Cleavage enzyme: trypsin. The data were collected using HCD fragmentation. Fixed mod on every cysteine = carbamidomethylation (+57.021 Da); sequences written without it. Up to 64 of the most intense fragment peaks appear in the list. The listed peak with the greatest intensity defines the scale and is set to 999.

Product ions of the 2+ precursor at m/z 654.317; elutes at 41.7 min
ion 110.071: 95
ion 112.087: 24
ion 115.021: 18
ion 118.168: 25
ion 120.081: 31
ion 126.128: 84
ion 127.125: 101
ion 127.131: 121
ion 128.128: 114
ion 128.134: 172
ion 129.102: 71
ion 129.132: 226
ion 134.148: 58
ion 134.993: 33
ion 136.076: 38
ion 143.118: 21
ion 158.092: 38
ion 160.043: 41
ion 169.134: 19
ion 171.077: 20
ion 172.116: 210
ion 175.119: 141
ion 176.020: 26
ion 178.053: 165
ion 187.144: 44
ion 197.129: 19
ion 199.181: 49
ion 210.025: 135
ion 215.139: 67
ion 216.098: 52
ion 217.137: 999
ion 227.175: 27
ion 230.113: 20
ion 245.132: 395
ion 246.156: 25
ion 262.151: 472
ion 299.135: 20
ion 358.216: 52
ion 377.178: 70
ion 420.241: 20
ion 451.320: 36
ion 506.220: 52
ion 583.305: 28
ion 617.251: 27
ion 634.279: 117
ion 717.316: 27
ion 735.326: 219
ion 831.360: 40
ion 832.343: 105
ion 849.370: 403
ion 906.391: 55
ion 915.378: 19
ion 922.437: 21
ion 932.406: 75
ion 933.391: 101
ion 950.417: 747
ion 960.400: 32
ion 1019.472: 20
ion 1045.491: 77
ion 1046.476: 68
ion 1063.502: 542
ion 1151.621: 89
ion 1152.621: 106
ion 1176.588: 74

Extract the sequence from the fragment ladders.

From precursor m/z 654.317 and charge 2+, the neutral mass comes to 1306.619 Da.

y ladder as read from the C-terminus, with water plus a proton (19.018) as the base:
y1 175.119: +156.101 = R
y2 262.151: +87.032 = S
y3 377.178: +115.027 = D
y4 506.220: +129.042 = E
y5 634.279: +128.059 = Q
y6 735.326: +101.047 = T
y7 849.370: +114.044 = N
y8 950.417: +101.047 = T
y9 1063.502: +113.085 = L/I
y10 1176.588: +113.086 = L/I
The last y ion falls 131.04 short of MH+, which corresponds to M

b ions, from the N-terminus, starting at a proton (1.007):
b2 245.132: +244.125 = a gap, perhaps F + P, or L/I + M
b3 358.216: +113.084 = L/I
b? 1046.476: +688.260 = a gap (residues unknown)
Step from the final b ion to the whole peptide (MH+ - H2O): 243.14 = a gap, perhaps D + K, or R + S

Peptide match MLLTNTQEDSR; calc. mass 1306.619 Da. Caveat: nothing in these steps tells L from I.

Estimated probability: 0.99
Assignments:
112.087  imm R-NH3
158.092  y1-NH3
175.119  y1
187.144  int(LT-CO)
197.129  int(LT-H2O)
199.181  int(LL-CO)
215.139  int(LT)
216.098  int(TN)
217.137  a2
227.175  int(LL)
230.113  int(TQ)
245.132  b2
262.151  y2
358.216  b3
377.178  y3
506.220  y4
617.251  y5-NH3
634.279  y5
717.316  y6-H2O
735.326  y6
831.360  y7-H2O
832.343  y7-NH3
849.370  y7
932.406  y8-H2O
933.391  y8-NH3
950.417  y8
1045.491  y9-H2O
1046.476  b9
1063.502  y9
1176.588  y10